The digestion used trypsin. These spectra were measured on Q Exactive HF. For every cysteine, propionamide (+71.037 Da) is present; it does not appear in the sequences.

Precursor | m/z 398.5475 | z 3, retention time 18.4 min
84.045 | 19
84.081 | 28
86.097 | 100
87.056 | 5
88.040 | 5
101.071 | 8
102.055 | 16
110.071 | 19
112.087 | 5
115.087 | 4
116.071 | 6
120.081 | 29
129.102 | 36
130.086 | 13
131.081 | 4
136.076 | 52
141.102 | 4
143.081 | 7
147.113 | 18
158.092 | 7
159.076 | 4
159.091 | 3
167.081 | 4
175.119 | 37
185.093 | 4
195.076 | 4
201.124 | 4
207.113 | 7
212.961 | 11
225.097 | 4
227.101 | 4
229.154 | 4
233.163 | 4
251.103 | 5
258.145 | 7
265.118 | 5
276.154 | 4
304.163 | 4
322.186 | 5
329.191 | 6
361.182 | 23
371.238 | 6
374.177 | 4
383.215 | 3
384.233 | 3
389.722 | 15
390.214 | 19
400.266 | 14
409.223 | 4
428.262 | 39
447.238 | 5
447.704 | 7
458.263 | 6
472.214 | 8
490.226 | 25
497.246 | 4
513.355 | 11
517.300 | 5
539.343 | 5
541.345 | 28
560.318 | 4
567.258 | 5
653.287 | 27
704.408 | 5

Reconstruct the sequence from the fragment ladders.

Neutral precursor mass: 1192.621 Da, from m/z 398.5475 at charge 3+.

y series read C-terminus first; origin at water plus a proton (19.018):
y1 175.119: +156.101 = R
y2 304.163: +129.044 = E
y3 361.182: +57.019 = G
y4 490.226: +129.044 = E
y5 653.287: +163.061 = Y
Gap between the last y ion and the whole peptide (MH+): 540.34 = a gap, left open

With a proton (1.007) as the starting point, the b ladder from the N-terminus reads:
b(n) 329.191: +328.184 = a gap, left open
b(n) 428.262: +99.071 = V
b(n) 541.345: +113.083 = L/I
b(n) 704.408: +163.063 = Y

Sequence with mass gaps: (328.184 Da)VLYEGER. Each L may be isoleucine.

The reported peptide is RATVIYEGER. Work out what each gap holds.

The gap of 328.184 is RAT, calculated 328.186.
Peptide mass: 1192.620 Da (calculated).

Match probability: 0.99
Peaks accounted for:
m/z 175.119: y(1)
m/z 304.163: y(2)
m/z 361.182: y(3)
m/z 490.226: y(4)
m/z 653.287: y(5)
m/z 329.191: b(3)
m/z 428.262: b(4)
m/z 541.345: b(5)
m/z 704.408: b(6)
m/z 158.092: y(1)-NH3
m/z 472.214: y(4)-H2O
m/z 400.266: a(4)
m/z 201.124: int(TV)
m/z 84.045: imm(E-H2O)
m/z 86.097: imm(L/I)
m/z 102.055: imm(E)
m/z 112.087: imm(R-NH3)
m/z 136.076: imm(Y)